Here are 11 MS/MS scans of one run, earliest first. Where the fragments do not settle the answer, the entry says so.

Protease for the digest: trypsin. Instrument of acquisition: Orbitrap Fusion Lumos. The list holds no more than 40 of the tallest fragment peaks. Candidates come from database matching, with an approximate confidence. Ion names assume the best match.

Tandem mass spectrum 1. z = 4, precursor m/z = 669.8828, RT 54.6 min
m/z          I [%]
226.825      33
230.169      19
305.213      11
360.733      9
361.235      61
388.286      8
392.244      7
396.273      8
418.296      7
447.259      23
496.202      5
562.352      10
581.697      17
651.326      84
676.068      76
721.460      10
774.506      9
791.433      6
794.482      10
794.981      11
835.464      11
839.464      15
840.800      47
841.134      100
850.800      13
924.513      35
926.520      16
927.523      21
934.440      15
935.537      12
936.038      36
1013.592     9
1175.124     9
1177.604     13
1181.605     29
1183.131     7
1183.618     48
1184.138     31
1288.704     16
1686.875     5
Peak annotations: y3+++ +K[TMTpro]AR = 226.825, y4++ +L = 396.273, y9+++ = 581.697, y12++ +PAD = 1013.592, y12+++ = 676.068, b1+ +[TMTpro]-S = 392.244, b4+ +SGD = 651.326, b7+ +PAD = 934.440, y4-NH3+ = 774.506, tag ion = 305.213
Peptide call: [TMTpro]-SSGDPADQK[TMTpro]YVELK[TMTpro]AR
Conf.: 0.90
Monoisotopic mass: 2675.5064 Da
Precursor mass error: -1.6 ppm
Share of listed intensity explained: 30%
Order not fixed by the main ion series: S2-D4, P5-D7, Q8-E12, K14-R16

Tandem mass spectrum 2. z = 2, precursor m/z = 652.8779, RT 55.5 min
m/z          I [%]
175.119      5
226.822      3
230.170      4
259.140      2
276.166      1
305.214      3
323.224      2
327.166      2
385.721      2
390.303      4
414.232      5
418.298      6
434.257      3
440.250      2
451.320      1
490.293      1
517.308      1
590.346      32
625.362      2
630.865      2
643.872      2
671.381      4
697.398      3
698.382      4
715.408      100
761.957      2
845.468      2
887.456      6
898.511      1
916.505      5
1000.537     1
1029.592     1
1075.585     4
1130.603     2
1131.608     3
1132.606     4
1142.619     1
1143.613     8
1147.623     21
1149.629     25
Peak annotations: y1+ +R = 175.119, y6+ = 715.408, y8+ +GD = 887.456, b1+ +[TMTpro]-I = 418.298, b3+ +GD = 590.346, y6-H2O+ = 697.398, y6-NH3+ = 698.382, a1+ = 390.303, p-H2O++ = 643.872, tag ion = 305.214
Peptide call: [TMTpro]-IGDQVVDVR
Conf.: 0.70
Competing matches: other [0.30]

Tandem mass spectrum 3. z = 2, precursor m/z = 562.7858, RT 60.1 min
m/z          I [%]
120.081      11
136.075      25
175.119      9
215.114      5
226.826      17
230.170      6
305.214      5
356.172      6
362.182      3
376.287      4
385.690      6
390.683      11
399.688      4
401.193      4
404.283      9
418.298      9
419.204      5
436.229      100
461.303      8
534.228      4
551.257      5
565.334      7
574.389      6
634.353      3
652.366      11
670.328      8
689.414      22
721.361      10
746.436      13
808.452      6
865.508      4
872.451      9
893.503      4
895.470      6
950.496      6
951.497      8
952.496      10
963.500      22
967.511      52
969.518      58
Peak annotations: b1+ +[TMTpro]-L = 418.298, b2+ +M[Oxidation] = 565.334, b3+ +S = 652.366, b5+ +YG = 872.451, b3-H2O+ = 634.353, b5-CH4SO+ = 808.452, imm Y = 136.075, tag ion = 305.214
Peptide call: [TMTpro]-LM[Oxidation]SYGYA
Conf.: 0.90
Monoisotopic mass: 1123.5544 Da
Precursor mass error: +2.3 ppm
Share of listed intensity explained: 15%
Order not fixed by the main ion series: Y4-G5, Y6-A7

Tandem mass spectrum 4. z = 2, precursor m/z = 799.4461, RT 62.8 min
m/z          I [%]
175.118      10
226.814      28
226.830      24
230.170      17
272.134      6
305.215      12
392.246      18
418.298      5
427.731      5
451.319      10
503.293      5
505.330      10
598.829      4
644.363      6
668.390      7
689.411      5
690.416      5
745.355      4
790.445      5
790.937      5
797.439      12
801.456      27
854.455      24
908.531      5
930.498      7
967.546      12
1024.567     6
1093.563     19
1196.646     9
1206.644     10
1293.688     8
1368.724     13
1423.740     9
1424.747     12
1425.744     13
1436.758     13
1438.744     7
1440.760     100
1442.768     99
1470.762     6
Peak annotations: y1+ +R = 175.118, y4+ +TIN = 503.293, y7+ +GIQ = 801.456, y8+ +E = 930.498, y9+ +Y = 1093.563, y10+ +I = 1206.644, b1+ +[TMTpro]-S = 392.246, b2+ +I = 505.330, b3+ +Y = 668.390, b4+ +E = 797.439, b5+ +G = 854.455, b6+ +I = 967.546, b8+ +QT = 1196.646, y2-NH3+ = 272.134, p-H2O++ = 790.445, p-NH3++ = 790.937, tag ion = 305.215
Peptide call: [TMTpro]-SIYEGIQTINR
Conf.: 0.99
Monoisotopic mass: 1596.8796 Da
Precursor mass error: -1.2 ppm
Share of listed intensity explained: 33%
Order not fixed by the main ion series: I9-N10

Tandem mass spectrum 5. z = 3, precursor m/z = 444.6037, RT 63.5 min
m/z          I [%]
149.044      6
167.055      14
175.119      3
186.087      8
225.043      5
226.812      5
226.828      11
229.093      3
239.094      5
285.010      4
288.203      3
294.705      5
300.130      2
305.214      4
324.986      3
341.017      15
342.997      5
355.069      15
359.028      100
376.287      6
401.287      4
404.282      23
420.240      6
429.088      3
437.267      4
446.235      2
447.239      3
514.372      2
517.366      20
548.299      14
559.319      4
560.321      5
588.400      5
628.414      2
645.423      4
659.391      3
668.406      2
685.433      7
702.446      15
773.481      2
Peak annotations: y1+ +R = 175.119, y2+ +I = 288.203, y3+ +L = 401.287, y4+ +I = 514.372, y5+ +N = 628.414, y6+ +G = 685.433, b1+ +[TMTpro]-D = 420.240, b2+ +Q = 548.299, y6-NH3+ = 668.406, tag ion = 305.214
Peptide call: [TMTpro]-DQVGNILIR
Conf.: 0.90
Monoisotopic mass: 1330.7893 Da
Precursor mass error: -0.1 ppm
Share of listed intensity explained: 13%
Order not fixed by the main ion series: none

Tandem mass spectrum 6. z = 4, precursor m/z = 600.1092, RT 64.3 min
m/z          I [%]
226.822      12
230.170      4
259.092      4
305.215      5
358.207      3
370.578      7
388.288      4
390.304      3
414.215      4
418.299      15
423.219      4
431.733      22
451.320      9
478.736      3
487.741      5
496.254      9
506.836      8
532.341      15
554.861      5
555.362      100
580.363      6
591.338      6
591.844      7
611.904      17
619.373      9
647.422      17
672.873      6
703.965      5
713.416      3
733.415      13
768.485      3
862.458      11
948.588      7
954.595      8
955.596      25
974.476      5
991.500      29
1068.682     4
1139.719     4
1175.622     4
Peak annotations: y1+ +K[TMTpro] = 451.320, y2+ +E = 580.363, y3++ +K[TMTpro] = 506.836, y4++ +P = 555.362, y4+++ = 370.578, y5++ +L = 611.904, y6++ +A = 647.422, y7++ +L = 703.965, y8++ +E = 768.485, b1+ +[TMTpro]-I = 418.299, b2+ +N = 532.341, b3+ +S = 619.373, b4+ +N = 733.415, b5+ +E = 862.458, b6+ +E = 991.500, b8+ +LA = 1175.622, b6-NH3+ = 974.476, a1+ = 390.304, internal EE = 259.092, tag ion = 305.215
Peptide call: [TMTpro]-INSNEELALPK[TMTpro]EK[TMTpro]
Conf.: 0.99
Monoisotopic mass: 2396.4097 Da
Precursor mass error: -0.8 ppm
Share of listed intensity explained: 66%
Order not fixed by the main ion series: none

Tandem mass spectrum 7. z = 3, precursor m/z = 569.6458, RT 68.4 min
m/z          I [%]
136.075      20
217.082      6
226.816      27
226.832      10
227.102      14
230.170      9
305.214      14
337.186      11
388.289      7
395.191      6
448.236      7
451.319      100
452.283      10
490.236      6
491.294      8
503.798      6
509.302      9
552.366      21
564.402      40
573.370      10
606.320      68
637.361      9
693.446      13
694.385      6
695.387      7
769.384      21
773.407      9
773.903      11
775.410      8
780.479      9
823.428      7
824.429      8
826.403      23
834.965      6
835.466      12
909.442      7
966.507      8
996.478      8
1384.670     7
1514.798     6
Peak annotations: y1+ +K[TMTpro] = 451.319, y2+ +L = 564.402, y3+ +E = 693.446, y4+ +S = 780.479, b1+ +[TMTpro]-W = 491.294, b2+ +D = 606.320, b3+ +Y = 769.384, b4+ +G = 826.403, b5-H2O+ = 909.442, b6-H2O+ = 996.478, internal SE = 217.082, imm Y = 136.075, tag ion = 305.214
Peptide call: [TMTpro]-WDYGTSELK[TMTpro]
Conf.: 0.99
Monoisotopic mass: 1705.9172 Da
Precursor mass error: -1.0 ppm
Share of listed intensity explained: 57%
Order not fixed by the main ion series: none

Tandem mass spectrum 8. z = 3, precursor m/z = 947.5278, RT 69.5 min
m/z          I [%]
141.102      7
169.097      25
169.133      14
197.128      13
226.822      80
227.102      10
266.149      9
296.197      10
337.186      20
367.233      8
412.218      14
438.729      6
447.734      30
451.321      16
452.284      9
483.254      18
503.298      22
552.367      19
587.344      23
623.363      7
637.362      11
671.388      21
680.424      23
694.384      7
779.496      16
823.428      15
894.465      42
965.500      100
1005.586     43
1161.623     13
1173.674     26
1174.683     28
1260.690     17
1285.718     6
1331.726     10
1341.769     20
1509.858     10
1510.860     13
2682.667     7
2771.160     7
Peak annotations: y1+ +K[TMTpro] = 451.321, y2+ +T = 552.367, y3+ +Q = 680.424, y4+ +V = 779.496, y6+ +PE = 1005.586, y6++ = 503.298, y8+ +PA = 1173.674, y8++ = 587.344, y10+ +PA = 1341.769, y10++ = 671.388, y12+ +PA = 1509.858, b1+ +[TMTpro]-F = 452.284, b3+ +GQ = 637.362, b4+ +G = 694.384, b5+ +E = 823.428, b6+ +A = 894.465, b7+ +A = 965.500, b9+ +PV = 1161.623, b10+ +V = 1260.690, b11+ +A = 1331.726, internal AP-CO = 141.102, internal AP = 169.097, internal PV-CO = 169.133, internal PV = 197.128, internal PE = 227.102, internal PAP = 266.149, internal PVV = 296.197, internal APAP = 337.186, internal APVV = 367.233, y8+ isotope = 1174.683, y12+ isotope = 1510.860
Peptide call: [TMTpro]-FGQGEAAPVVAPAPAPAPEVQTK[TMTpro]
Conf.: 0.99
Monoisotopic mass: 2839.5729 Da
Precursor mass error: -4.0 ppm
Share of listed intensity explained: 78%
Order not fixed by the main ion series: G2-Q3, P8-V9, P12-A13, P14-A15, P16-A17, P18-E19

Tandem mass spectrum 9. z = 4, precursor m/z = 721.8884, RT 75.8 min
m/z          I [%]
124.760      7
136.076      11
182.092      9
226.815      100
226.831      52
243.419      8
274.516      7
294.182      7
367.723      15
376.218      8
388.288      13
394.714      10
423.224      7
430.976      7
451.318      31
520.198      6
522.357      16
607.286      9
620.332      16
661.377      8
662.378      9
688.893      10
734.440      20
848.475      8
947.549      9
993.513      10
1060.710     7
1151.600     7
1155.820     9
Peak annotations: y1+ +K[TMTpro] = 451.318, y2+ +A = 522.357, y4+ +PD = 734.440, y4++ = 367.723, y5+ +N = 848.475, y6+ +V = 947.549, b4+ = 620.332, imm Y = 136.076
Peptide call: [TMTpro]-GSNGPAGEGYYVAPTLVVNPDAK[TMTpro]
Conf.: 0.90
Monoisotopic mass: 2883.5264 Da
Precursor mass error: -0.6 ppm
Share of listed intensity explained: 29%
Order not fixed by the main ion series: G1-G4, P5-V17, P20-D21

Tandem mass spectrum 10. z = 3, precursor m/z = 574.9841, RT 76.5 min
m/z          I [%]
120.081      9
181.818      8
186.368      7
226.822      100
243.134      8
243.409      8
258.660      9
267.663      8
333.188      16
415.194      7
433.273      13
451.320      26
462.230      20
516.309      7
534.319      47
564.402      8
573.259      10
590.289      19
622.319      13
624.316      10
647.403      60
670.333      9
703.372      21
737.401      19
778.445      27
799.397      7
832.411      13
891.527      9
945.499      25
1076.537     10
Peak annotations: y3+ +ASR = 333.188, y4+ +E = 462.230, y5+ +Q = 590.289, y6+ +L = 703.372, y7+ +E = 832.411, y8+ +L = 945.499, y9+ +M = 1076.537, b1+ +[TMTpro]-Q = 433.273, b2+ +T = 534.319, b3+ +L = 647.403, b4+ +M = 778.445, b5+ +L = 891.527, y5-NH3+ = 573.259, b2-H2O+ = 516.309, internal LE = 243.134
Peptide call: [TMTpro]-QTLMLELQEASR
Conf.: 0.99
Monoisotopic mass: 1721.9307 Da
Precursor mass error: -0.1 ppm
Share of listed intensity explained: 55%
Order not fixed by the main ion series: A10-R12

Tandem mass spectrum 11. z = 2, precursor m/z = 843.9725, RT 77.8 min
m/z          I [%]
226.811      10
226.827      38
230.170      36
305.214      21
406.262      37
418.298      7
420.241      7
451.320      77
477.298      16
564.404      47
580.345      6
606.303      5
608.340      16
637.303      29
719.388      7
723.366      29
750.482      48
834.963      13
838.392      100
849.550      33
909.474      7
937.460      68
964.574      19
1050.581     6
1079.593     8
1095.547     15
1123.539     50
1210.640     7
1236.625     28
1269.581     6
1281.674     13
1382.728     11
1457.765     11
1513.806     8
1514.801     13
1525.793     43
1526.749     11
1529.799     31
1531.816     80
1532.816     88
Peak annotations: y1+ +K[TMTpro] = 451.320, y2+ +L = 564.404, y3+ +W = 750.482, y4+ +V = 849.550, y5+ +D = 964.574, y7+ +MD = 1210.640, y8+ +A = 1281.674, b1+ +[TMTpro]-T = 406.262, b2+ +A = 477.298, b3+ +M = 608.340, b4+ +D = 723.366, b5+ +D = 838.392, b6+ +V = 937.460, b7+ +W = 1123.539, b8+ +L = 1236.625, a3+ = 580.345, a7+ = 1095.547, p-H2O++ = 834.963, tag ion = 305.214
Peptide call: [TMTpro]-TAMDDVWLK[TMTpro]
Conf.: 0.99
Monoisotopic mass: 1685.9308 Da
Precursor mass error: -0.2 ppm
Share of listed intensity explained: 58%
Order not fixed by the main ion series: none